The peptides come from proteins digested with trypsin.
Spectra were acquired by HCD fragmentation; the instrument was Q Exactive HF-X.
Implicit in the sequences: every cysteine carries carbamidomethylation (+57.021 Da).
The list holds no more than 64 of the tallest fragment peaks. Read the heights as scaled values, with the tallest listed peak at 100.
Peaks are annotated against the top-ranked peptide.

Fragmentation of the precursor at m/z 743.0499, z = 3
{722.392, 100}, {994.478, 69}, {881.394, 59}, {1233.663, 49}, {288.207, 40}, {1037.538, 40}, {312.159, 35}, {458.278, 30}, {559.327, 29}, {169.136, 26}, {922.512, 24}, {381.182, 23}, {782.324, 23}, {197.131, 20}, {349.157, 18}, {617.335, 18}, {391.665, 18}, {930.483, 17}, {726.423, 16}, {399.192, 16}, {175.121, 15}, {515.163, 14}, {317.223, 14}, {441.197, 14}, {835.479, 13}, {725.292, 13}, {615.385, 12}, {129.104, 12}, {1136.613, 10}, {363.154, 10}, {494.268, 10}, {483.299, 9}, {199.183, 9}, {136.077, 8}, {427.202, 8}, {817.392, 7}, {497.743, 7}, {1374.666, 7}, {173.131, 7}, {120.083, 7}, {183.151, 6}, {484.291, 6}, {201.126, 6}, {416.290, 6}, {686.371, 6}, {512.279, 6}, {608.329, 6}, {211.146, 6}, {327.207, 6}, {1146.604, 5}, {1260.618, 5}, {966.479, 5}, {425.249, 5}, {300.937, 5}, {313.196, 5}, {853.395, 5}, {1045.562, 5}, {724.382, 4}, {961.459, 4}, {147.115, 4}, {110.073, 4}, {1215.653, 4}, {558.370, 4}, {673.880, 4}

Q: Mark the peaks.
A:
110.073	Imm-H
136.077	Imm-Y
169.136	int. PV-CO
173.131	int. SI-CO
175.121	y1
183.151	int. PI-CO
197.131	int. PV
201.126	int. SI
211.146	int. PI
312.159	int. PVD
363.154	b6²⁺
391.665	b7²⁺
399.192	int. PVDS
441.197	b8²⁺
458.278	y4
497.743	b9²⁺
512.279	int. PVDSI
515.163	b4
559.327	y5
608.329	y11-H2O²⁺
617.335	y11²⁺
673.880	y12²⁺
722.392	y6
782.324	b7
817.392	b8-CH4SO
835.479	y7
853.395	a8
881.394	b8
922.512	y8
930.483	b9-CH4SO
966.479	a9
994.478	b9
1037.538	y9
1136.613	y10
1215.653	y11-H2O
1233.663	y11

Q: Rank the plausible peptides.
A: HDDM(ox)PIGVLPVDSIYTPVSR
P(correct): 99%

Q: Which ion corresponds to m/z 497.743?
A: m/z 497.743 is due to b9²⁺, that is, the first 9 residues (HDDMPIGVL), charge 2+.

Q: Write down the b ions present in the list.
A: b4, b6, b7, b8 and b9.